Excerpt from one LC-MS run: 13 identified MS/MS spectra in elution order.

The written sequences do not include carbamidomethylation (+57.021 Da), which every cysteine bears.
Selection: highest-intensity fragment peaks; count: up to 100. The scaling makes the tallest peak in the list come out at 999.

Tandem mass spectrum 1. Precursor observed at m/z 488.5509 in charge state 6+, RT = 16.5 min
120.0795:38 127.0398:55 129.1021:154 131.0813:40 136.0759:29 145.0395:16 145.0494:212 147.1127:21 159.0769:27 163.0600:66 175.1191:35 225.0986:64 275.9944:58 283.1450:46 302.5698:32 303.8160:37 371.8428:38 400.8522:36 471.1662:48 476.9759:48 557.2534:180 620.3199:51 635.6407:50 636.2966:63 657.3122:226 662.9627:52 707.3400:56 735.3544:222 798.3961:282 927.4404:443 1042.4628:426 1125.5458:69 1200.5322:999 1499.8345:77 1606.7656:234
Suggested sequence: GTSHMDSSSNQTSHGVISADEGRGEHSR (prob. 0.90)
Error: -1.3 ppm; Source protein: Glideosome-associated protein 40, putative (PF3D7_0515700, Q8I3V1); Taxon: Plasmodium falciparum; Measured neutral mass: 2925.262 Da
Fragment matches:
* 175.1191 = y1 +R
* 798.3961 = y7
* 927.4404 = y8 +E
* 1042.4628 = y9 +D
* 557.2534 = y10²⁺ +A
* 371.8428 = y10³⁺
* 1200.5322 = y11 +S
* 400.8522 = y11³⁺
* 657.3122 = y12²⁺ +I
* 735.3544 = y14²⁺ +GV
* 1606.7656 = y15 +H
* 159.0769 = b2 +GT
* 131.0813 = a2
* 225.0986 = int. SH
* 471.1662 = int. SHMD

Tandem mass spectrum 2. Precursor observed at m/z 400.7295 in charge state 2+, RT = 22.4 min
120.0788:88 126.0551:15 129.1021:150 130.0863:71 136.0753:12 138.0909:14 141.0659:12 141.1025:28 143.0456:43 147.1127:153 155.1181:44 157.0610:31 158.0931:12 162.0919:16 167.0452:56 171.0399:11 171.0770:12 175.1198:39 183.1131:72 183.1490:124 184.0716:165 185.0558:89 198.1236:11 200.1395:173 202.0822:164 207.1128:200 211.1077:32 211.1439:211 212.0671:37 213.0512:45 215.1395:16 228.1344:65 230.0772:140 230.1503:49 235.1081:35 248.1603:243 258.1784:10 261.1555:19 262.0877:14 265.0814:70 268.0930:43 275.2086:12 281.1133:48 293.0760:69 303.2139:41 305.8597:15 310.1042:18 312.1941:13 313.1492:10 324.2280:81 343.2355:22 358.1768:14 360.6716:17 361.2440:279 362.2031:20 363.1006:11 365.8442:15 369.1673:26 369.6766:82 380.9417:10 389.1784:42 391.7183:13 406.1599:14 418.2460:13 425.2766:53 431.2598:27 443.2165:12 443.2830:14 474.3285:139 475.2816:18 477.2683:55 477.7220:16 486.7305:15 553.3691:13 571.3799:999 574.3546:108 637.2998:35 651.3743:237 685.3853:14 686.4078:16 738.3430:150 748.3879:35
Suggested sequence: NDPIITK (prob. 0.99)
Error: +0.6 ppm; Source protein: GPI ethanolamine phosphate transferase 3, putative (PF3D7_1214100, Q8I5R4); Taxon: Plasmodium falciparum; Measured neutral mass: 799.444 Da
Fragment matches:
* 147.1127 = y1 +K
* 248.1603 = y2 +T
* 361.2440 = y3 +I
* 474.3285 = y4 +I
* 571.3799 = y5 +P
* 686.4078 = y6 +D
* 230.0772 = b2 +ND
* 129.1021 = y1-H2O
* 130.0863 = y1-NH3
* 230.1503 = y2-H2O
* 343.2355 = y3-H2O
* 553.3691 = y5-H2O
* 212.0671 = b2-H2O
* 213.0512 = b2-NH3
* 310.1042 = b3-NH3
* 202.0822 = a2
* 183.1490 = int. PI-CO
* 211.1439 = int. PI
* 215.1395 = int. IT
* 324.2280 = int. PII
* 425.2766 = int. PIIT

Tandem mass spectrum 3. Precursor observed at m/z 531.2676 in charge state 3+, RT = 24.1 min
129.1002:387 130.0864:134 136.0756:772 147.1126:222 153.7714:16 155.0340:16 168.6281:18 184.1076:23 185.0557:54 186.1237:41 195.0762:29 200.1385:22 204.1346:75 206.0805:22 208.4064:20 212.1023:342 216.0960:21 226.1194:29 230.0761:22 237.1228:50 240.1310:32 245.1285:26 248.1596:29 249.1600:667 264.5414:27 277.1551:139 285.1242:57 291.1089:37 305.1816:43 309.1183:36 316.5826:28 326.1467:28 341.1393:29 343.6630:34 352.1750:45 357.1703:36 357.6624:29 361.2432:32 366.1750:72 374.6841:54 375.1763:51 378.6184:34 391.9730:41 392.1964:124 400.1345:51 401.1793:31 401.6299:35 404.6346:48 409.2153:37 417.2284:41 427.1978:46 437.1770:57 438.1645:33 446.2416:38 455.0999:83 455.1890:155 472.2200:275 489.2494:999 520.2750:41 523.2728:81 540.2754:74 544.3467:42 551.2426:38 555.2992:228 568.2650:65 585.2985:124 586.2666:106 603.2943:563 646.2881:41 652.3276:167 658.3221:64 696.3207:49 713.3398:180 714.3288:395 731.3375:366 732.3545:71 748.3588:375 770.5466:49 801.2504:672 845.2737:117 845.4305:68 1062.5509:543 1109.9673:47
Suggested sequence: YIKDNNLQNPNMK (prob. 0.99)
Error: -0.9 ppm; Source protein: SWIB/MDM2 domain-containing protein (PF3D7_0518200, C0H4E7); Taxon: Plasmodium falciparum; Measured neutral mass: 1590.781 Da
Fragment matches:
* 147.1126 = y1 +K
* 392.1964 = y3 +NM
* 489.2494 = y4 +P
* 245.1285 = y4²⁺
* 603.2943 = y5 +N
* 731.3375 = y6 +Q
* 366.1750 = y6²⁺
* 658.3221 = y11²⁺
* 277.1551 = b2 +YI
* 520.2750 = b4 +KD
* 748.3588 = b6 +NN
* 374.6841 = b6²⁺
* 130.0864 = y1-NH3
* 375.1763 = y3-NH3
* 472.2200 = y4-NH3
* 586.2666 = y5-NH3
* 714.3288 = y6-NH3
* 357.6624 = y6-NH3²⁺
* 249.1600 = a2
* 184.1076 = int. NP-CO
* 212.1023 = int. NP
* 230.0761 = int. DN
* 326.1467 = int. NPN
* 136.0756 = immonium Y

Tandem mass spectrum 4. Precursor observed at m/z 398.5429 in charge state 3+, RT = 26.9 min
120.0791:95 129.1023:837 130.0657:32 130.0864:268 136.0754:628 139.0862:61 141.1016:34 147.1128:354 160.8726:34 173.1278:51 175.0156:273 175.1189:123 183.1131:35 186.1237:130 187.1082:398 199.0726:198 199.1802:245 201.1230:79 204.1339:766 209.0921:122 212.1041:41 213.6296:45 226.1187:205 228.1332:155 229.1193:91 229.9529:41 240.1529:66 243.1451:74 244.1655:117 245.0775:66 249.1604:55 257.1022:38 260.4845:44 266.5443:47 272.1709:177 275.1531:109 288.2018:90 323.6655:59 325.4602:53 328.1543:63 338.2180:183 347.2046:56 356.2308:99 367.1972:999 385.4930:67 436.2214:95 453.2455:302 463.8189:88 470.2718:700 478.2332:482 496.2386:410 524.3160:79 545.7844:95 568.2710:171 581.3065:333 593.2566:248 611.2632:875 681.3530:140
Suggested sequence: NKINLDEYGK (prob. 0.99)
Error: -1.6 ppm; Source protein: Merozoite surface protein 7 (PF3D7_1335100, Q8IDX8); Taxon: Plasmodium falciparum; Measured neutral mass: 1192.607 Da
Fragment matches:
* 147.1128 = y1 +K
* 204.1339 = y2 +G
* 367.1972 = y3 +Y
* 496.2386 = y4 +E
* 611.2632 = y5 +D
* 243.1451 = b2 +NK
* 356.2308 = b3 +I
* 470.2718 = b4 +N
* 129.1023 = y1-H2O
* 130.0864 = y1-NH3
* 186.1237 = y2-H2O
* 187.1082 = y2-NH3
* 478.2332 = y4-H2O
* 593.2566 = y5-H2O
* 226.1187 = b2-NH3
* 338.2180 = b3-H2O
* 453.2455 = b4-NH3
* 681.3530 = b6-NH3
* 201.1230 = int. LD-CO
* 228.1332 = int. IN
* 229.1193 = int. LD
* 245.0775 = int. DE
* 136.0754 = immonium Y

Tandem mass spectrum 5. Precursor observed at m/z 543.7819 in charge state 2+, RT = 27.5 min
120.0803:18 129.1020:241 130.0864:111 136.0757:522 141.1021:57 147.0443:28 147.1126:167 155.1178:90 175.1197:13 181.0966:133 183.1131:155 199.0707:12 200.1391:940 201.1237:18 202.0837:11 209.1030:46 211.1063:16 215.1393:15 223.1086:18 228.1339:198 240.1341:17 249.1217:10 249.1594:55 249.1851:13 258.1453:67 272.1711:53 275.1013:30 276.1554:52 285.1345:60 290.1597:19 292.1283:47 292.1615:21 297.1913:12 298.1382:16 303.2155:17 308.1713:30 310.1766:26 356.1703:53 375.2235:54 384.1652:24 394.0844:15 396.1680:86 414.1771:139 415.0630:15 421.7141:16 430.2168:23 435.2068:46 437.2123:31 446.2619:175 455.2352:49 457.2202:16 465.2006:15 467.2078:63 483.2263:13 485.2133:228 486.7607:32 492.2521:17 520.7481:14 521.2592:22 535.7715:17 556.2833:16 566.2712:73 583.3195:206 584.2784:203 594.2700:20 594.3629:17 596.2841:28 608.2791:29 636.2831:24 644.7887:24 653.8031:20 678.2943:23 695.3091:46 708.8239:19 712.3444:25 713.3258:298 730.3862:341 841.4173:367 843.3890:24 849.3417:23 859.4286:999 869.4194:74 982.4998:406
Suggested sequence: NIEFHAVEK (prob. 0.99)
Error: -1.2 ppm; Source protein: Phosphatidylserine synthase, putative (PF3D7_1366800, C0H5K9); Taxon: Plasmodium falciparum; Measured neutral mass: 1085.549 Da
Fragment matches:
* 147.1126 = y1 +K
* 276.1554 = y2 +E
* 375.2235 = y3 +V
* 446.2619 = y4 +A
* 583.3195 = y5 +H
* 292.1615 = y5²⁺
* 730.3862 = y6 +F
* 859.4286 = y7 +E
* 430.2168 = y7²⁺
* 486.7607 = y8²⁺ +I
* 228.1339 = b2 +NI
* 712.3444 = b6
* 129.1020 = y1-H2O
* 130.0864 = y1-NH3
* 258.1453 = y2-H2O
* 841.4173 = y7-H2O
* 211.1063 = b2-NH3
* 695.3091 = b6-NH3
* 200.1391 = a2
* 209.1030 = int. HA
* 285.1345 = int. FH
* 308.1713 = int. HAV
* 356.1703 = int. FHA
* 396.1680 = int. EFH-H2O
* 414.1771 = int. EFH
* 437.2123 = int. HAVE
* 485.2133 = int. EFHA
* 120.0803 = immonium F

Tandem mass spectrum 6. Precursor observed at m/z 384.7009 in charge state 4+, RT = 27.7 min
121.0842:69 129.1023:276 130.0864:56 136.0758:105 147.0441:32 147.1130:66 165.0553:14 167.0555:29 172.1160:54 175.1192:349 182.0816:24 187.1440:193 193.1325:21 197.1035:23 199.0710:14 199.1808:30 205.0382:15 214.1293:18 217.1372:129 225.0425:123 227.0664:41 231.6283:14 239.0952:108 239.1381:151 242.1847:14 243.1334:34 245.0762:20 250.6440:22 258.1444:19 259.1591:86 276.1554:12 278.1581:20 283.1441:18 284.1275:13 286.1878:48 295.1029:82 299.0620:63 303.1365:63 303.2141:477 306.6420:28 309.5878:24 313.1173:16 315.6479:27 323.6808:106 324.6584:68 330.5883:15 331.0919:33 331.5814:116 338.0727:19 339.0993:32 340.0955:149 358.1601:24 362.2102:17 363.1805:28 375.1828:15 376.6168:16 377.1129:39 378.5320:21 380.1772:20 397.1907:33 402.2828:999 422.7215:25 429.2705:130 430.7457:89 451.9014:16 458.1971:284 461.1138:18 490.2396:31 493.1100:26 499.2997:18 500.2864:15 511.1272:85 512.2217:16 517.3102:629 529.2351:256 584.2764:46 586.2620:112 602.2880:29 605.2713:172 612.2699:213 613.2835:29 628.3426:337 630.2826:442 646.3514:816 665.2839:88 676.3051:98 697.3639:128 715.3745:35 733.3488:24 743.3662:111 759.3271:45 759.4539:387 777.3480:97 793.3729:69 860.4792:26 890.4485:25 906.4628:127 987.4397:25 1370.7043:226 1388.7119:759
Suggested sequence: FGREDATLEDVKR (prob. 0.99)
Error: +0.3 ppm; Source protein: Multidrug resistance protein 1 (PF3D7_0523000, Q7K6A5); Taxon: Plasmodium falciparum; Measured neutral mass: 1534.774 Da
Fragment matches:
* 175.1192 = y1 +R
* 303.2141 = y2 +K
* 402.2828 = y3 +V
* 517.3102 = y4 +D
* 259.1591 = y4²⁺
* 646.3514 = y5 +E
* 323.6808 = y5²⁺
* 860.4792 = y7 +TL
* 430.7457 = y7²⁺
* 1388.7119 = y12
* 490.2396 = b4
* 605.2713 = b5 +D
* 303.1365 = b5²⁺
* 676.3051 = b6 +A
* 777.3480 = b7 +T
* 890.4485 = b8 +L
* 286.1878 = y2-NH3
* 193.1325 = y3-NH3²⁺
* 499.2997 = y4-H2O
* 500.2864 = y4-NH3
* 250.6440 = y4-NH3²⁺
* 628.3426 = y5-H2O
* 1370.7043 = y12-H2O
* 380.1772 = b7-H2O²⁺
* 214.1293 = int. GR
* 227.0664 = int. ED-H2O
* 243.1334 = int. LE
* 245.0762 = int. ED
* 358.1601 = int. LED
* 458.1971 = int. GRED

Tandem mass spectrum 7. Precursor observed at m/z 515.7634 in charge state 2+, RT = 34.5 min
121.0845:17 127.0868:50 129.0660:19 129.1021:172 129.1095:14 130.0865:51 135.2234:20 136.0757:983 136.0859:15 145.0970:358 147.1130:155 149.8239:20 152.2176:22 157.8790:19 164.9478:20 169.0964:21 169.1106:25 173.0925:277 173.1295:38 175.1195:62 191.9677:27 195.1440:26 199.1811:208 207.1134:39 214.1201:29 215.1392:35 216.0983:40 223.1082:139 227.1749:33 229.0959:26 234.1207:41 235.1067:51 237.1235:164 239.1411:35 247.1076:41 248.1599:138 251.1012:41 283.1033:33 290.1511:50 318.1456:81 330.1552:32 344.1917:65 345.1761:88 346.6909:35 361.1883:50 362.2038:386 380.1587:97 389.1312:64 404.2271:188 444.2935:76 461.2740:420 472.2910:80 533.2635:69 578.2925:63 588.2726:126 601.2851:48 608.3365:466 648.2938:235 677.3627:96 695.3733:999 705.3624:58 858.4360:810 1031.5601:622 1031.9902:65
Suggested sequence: ATYSFVNTK (prob. 0.99)
Error: -0.8 ppm; Source protein: Merozoite surface protein 9 (MSP9, Q8I5D2); Taxon: Plasmodium falciparum; Measured neutral mass: 1029.512 Da
Fragment matches:
* 147.1130 = y1 +K
* 248.1599 = y2 +T
* 362.2038 = y3 +N
* 461.2740 = y4 +V
* 608.3365 = y5 +F
* 695.3733 = y6 +S
* 858.4360 = y7 +Y
* 173.0925 = b2 +AT
* 129.1021 = y1-H2O
* 130.0865 = y1-NH3
* 344.1917 = y3-H2O
* 345.1761 = y3-NH3
* 677.3627 = y6-H2O
* 318.1456 = b3-H2O
* 145.0970 = a2
* 207.1134 = int. SF-CO
* 214.1201 = int. VN
* 216.0983 = int. NT
* 223.1082 = int. YS-CO
* 235.1067 = int. SF
* 251.1012 = int. YS
* 361.1883 = int. FVN
* 136.0757 = immonium Y

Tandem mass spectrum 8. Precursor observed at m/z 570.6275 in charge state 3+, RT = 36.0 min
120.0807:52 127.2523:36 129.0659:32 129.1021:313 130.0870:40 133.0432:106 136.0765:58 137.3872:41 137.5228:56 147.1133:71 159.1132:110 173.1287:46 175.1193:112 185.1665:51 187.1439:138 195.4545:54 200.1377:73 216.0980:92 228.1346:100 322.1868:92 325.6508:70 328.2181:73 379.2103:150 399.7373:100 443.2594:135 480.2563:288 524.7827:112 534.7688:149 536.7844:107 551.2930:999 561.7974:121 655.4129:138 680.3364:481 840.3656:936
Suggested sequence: SKNIIVSQCEATGFR (prob. 0.99)
Error: +2.3 ppm; Source protein: Aminopeptidase N (M1AAP, O96935); Taxon: Plasmodium falciparum; Measured neutral mass: 1708.861 Da
Fragment matches:
* 175.1193 = y1 +R
* 322.1868 = y2 +F
* 379.2103 = y3 +G
* 480.2563 = y4 +T
* 551.2930 = y5 +A
* 680.3364 = y6 +E
* 840.3656 = y7 +C
* 443.2594 = b4
* 655.4129 = b6 +IV
* 200.1377 = int. NI-CO
* 216.0980 = int. SQ
* 228.1346 = int. NI
* 120.0807 = immonium F
* 133.0432 = immonium C(cam)

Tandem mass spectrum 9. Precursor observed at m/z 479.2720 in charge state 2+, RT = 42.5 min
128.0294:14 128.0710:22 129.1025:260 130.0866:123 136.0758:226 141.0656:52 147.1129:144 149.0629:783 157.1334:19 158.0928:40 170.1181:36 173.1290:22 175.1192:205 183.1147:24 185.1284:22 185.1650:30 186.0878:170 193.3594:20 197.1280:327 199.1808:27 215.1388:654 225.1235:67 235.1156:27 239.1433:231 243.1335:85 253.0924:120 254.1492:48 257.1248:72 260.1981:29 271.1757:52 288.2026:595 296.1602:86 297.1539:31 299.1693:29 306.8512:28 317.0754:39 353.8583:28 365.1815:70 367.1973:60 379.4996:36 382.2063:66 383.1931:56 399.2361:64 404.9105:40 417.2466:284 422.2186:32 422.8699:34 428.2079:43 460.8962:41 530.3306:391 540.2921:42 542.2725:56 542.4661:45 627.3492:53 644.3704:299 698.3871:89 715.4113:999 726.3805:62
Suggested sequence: EIANIEIR (prob. 0.99)
Error: +0.4 ppm; Source protein: Chaperone protein ClpB1 (PF3D7_0816600, Q8IB03); Taxon: Plasmodium falciparum; Measured neutral mass: 956.529 Da
Fragment matches:
* 175.1192 = y1 +R
* 288.2026 = y2 +I
* 417.2466 = y3 +E
* 530.3306 = y4 +I
* 644.3704 = y5 +N
* 715.4113 = y6 +A
* 243.1335 = b2 +EI
* 428.2079 = b4 +AN
* 158.0928 = y1-NH3
* 271.1757 = y2-NH3
* 399.2361 = y3-H2O
* 627.3492 = y5-NH3
* 698.3871 = y6-NH3
* 225.1235 = b2-H2O
* 296.1602 = b3-H2O
* 215.1388 = a2
* 157.1334 = int. IA-CO
* 185.1284 = int. IA
* 186.0878 = int. AN
* 299.1693 = int. IAN

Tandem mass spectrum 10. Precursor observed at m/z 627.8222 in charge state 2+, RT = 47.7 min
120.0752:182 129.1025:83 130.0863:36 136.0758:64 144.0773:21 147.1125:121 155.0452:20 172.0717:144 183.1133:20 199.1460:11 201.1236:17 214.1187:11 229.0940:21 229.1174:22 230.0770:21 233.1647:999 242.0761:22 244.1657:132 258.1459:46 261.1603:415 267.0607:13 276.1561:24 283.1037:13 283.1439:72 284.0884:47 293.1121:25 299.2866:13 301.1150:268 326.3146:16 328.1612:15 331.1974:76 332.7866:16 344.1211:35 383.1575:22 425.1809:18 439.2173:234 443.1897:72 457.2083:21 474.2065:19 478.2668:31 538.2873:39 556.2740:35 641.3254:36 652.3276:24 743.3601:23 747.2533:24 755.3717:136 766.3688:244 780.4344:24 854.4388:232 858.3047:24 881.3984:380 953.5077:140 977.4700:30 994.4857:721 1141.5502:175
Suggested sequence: IFIDNNVYEK (prob. 0.99)
Error: +0.5 ppm; Source protein: Transmembrane 9 superfamily member (PF3D7_1021400, A0A143ZZU2); Taxon: Plasmodium falciparum; Measured neutral mass: 1253.630 Da
Fragment matches:
* 147.1125 = y1 +K
* 276.1561 = y2 +E
* 439.2173 = y3 +Y
* 538.2873 = y4 +V
* 652.3276 = y5 +N
* 766.3688 = y6 +N
* 881.3984 = y7 +D
* 994.4857 = y8 +I
* 1141.5502 = y9 +F
* 261.1603 = b2 +IF
* 129.1025 = y1-H2O
* 130.0863 = y1-NH3
* 258.1459 = y2-H2O
* 233.1647 = a2
* 201.1236 = int. ID-CO
* 214.1187 = int. NV
* 229.0940 = int. NN
* 229.1174 = int. ID
* 230.0770 = int. DN
* 293.1121 = int. YE
* 328.1612 = int. NNV
* 344.1211 = int. DNN
* 443.1897 = int. DNNV
* 136.0758 = immonium Y

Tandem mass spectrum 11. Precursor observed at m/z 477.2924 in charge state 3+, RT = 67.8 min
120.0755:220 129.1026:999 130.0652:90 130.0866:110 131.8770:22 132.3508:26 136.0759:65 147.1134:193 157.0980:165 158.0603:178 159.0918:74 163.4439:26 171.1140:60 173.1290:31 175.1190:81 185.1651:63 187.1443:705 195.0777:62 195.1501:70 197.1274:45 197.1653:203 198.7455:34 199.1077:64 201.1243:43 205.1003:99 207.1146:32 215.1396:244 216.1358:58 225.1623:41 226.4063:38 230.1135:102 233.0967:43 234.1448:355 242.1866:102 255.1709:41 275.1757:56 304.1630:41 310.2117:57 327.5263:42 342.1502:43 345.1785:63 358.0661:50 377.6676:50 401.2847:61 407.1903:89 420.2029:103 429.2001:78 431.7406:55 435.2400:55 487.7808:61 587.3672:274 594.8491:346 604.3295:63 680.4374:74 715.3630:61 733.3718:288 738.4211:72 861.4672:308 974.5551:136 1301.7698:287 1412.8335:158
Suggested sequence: KLTLLKEQLESK (prob. 0.99)
Error: +0.1 ppm; Source protein: Merozoite surface protein 1 (MSP1, Q8I0U8); Taxon: Plasmodium falciparum; Measured neutral mass: 1428.855 Da
Fragment matches:
* 147.1134 = y1 +K
* 234.1448 = y2 +S
* 604.3295 = y5 +QLE
* 733.3718 = y6 +E
* 861.4672 = y7 +K
* 974.5551 = y8 +L
* 487.7808 = y8²⁺
* 594.8491 = y10²⁺ +TL
* 1301.7698 = y11 +L
* 242.1866 = b2 +KL
* 129.1026 = y1-H2O
* 130.0866 = y1-NH3
* 216.1358 = y2-H2O
* 345.1785 = y3-H2O
* 715.3630 = y6-H2O
* 225.1623 = b2-NH3

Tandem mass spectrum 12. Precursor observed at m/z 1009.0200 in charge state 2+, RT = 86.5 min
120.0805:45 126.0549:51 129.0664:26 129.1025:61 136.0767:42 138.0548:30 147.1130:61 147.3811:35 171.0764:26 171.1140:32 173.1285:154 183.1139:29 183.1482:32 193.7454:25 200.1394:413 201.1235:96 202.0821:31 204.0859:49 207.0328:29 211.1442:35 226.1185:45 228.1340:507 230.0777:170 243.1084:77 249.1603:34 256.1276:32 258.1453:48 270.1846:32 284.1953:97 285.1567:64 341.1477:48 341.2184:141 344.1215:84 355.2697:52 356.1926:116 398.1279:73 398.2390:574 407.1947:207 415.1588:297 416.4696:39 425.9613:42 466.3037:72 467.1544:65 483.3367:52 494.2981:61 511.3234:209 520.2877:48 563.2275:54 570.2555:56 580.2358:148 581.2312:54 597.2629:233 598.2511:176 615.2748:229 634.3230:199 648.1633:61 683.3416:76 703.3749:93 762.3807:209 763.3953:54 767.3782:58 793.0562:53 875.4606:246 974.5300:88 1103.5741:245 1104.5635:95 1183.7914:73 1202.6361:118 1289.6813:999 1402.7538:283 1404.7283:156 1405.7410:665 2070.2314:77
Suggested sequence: SINDNAISVEVIQNIMEK (prob. 0.99)
Error: +2.8 ppm; Source protein: Voltage-dependent anion-selective channel protein, putative (PF3D7_1432100, Q8ILE3); Taxon: Plasmodium falciparum; Measured neutral mass: 2016.025 Da
Fragment matches:
* 147.1130 = y1 +K
* 407.1947 = y3 +ME
* 520.2877 = y4 +I
* 634.3230 = y5 +N
* 762.3807 = y6 +Q
* 875.4606 = y7 +I
* 974.5300 = y8 +V
* 1103.5741 = y9 +E
* 1202.6361 = y10 +V
* 1289.6813 = y11 +S
* 1402.7538 = y12 +I
* 201.1235 = b2 +SI
* 615.2748 = b6
* 129.1025 = y1-H2O
* 258.1453 = y2-H2O
* 183.1139 = b2-H2O
* 597.2629 = b6-H2O
* 598.2511 = b6-NH3
* 173.1285 = a2
* 344.1215 = int. NDN
* 356.1926 = int. IQN
* 415.1588 = int. NDNA
Probable co-eluting peptide: NIIGIVPQDTILFNESIK/2 at m/z 1007.56, with b2 228.1340, b3 341.2184, b4 398.2390, b5 511.3234, y12 1404.7283

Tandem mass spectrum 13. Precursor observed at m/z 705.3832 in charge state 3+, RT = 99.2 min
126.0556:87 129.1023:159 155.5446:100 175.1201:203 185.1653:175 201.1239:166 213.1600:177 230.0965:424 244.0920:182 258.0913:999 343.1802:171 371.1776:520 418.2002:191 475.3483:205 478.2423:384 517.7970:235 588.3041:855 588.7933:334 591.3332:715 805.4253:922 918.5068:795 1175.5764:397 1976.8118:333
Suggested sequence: VLLQDLTGVPCIVDLATMR (prob. 0.90)
Error: +0.1 ppm; Source protein: Aconitate hydratase (PF3D7_1342100, Q8IDR8); Taxon: Plasmodium falciparum; Measured neutral mass: 2113.128 Da
Fragment matches:
* 175.1201 = y1 +R
* 478.2423 = y4 +ATM
* 591.3332 = y5 +L
* 805.4253 = y7 +VD
* 918.5068 = y8 +I
* 1175.5764 = y10 +PC
* 588.3041 = y10²⁺
* 213.1600 = b2 +VL
* 185.1653 = a2
* 230.0965 = int. PC-CO
* 244.0920 = int. QD
* 258.0913 = int. PC
* 371.1776 = int. PCI

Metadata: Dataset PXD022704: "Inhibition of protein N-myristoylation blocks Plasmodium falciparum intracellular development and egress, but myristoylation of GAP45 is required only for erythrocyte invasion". Material from Plasmodium falciparum 3D7 was analysed. The study tests how inhibiting N-myristoyltransferase with IMP-1002 during schizogony affects protein myristoylation in synchronized blood-stage Plasmodium falciparum. Parasites were metabolically labelled with the myristic acid analogue YnMyr for 11 hours (34 to 45 hours post-invasion) in the presence of IMP-1002 or DMSO. Labelled proteins were click-tagged, enriched on neutravidin and quantified label-free, with 3 biological replicates each injected 3 times. Sample details: strain: 3D7; material: schizont-stage parasites (saponin-lysed infected erythrocytes); treatment: vehicle (DMSO); time: 11 hours labelling, 34 to 45 hours post-invasion; medium: RPMI 1640 with Albumax II; extract: YnMyr-labelled proteins, neutravidin enriched. The digestion used trypsin. Measured on Q Exactive.